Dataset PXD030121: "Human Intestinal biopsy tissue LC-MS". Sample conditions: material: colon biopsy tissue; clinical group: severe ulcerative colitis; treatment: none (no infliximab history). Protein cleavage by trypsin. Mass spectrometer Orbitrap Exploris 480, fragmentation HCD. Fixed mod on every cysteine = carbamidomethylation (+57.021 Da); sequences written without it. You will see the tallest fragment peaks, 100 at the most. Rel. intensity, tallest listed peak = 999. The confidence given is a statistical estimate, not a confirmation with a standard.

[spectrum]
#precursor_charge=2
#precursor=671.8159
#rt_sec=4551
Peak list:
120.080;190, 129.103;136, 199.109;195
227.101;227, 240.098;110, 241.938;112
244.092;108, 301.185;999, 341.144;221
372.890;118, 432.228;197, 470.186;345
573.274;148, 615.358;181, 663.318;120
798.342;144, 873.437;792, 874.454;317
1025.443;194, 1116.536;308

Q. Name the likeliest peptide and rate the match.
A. PENEPGSSIMPGK
P(correct): 0.99

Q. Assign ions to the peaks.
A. y1-18 = 129.103, a2 = 199.109, b2 = 227.101, int(EN) = 244.092, y3 = 301.185, b3 = 341.144, y4 = 432.228, b4 = 470.186, precursor-17^2 = 663.318, y9 = 873.437, b10-17 = 1025.443, y11 = 1116.536